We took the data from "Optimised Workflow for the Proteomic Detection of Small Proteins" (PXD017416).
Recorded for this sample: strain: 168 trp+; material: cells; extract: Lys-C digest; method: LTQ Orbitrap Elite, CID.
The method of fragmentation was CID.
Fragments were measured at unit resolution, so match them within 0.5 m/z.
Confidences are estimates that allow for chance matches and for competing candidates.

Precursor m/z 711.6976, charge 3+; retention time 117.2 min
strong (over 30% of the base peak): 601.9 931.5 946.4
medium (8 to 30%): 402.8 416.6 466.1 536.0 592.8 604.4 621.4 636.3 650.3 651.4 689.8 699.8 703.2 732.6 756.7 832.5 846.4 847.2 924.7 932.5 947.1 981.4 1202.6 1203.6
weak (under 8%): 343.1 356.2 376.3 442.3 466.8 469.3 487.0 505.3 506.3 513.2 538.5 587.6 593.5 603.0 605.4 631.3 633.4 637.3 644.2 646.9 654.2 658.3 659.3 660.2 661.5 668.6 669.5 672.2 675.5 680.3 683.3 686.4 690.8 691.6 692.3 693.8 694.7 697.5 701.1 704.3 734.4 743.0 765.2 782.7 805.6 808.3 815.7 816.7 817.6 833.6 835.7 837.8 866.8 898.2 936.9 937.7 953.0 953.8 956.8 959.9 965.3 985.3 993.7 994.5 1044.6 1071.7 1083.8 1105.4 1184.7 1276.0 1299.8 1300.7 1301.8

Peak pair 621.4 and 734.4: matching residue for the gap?
Delta = 113.0; match: leucine or isoleucine (L/I) (residue mass 113.1).

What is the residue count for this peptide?
The peptide has 18 residues.

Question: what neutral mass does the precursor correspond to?
Evaluating 3 × (m/z − 1.00728) gives 2132.071 Da.

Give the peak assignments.
y5 = 621.4, y6 +I = 734.4, y9 +EEL = 1105.4, y10 +P = 1202.6, y10^2 = 601.9, y11^2 +V = 651.4, y17^2 = 981.4, b5 = 636.3, b7 +PV = 832.5, b7^2 = 416.6, b8 +V = 931.5, b8^2 = 466.1, b13^2 = 756.7, y10-H2O^2 = 592.8, b5 M+1 = 637.3, b7 M+1 = 833.6, b8 M+1 = 932.5, y10 M+1 = 1203.6

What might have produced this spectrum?
[Carbamyl]-EHVINPVVPEELIDEETK 0.85; else something else 0.15

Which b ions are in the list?
b5, b7, b8 and b13.

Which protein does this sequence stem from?
S-adenosylmethionine synthase (metK, P54419), residues 219 to 236.

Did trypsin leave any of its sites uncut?
There are none.

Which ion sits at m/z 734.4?
The peak at m/z 734.4 comes from y6, that is, the last 6 residues (IDEETK), charge 1+.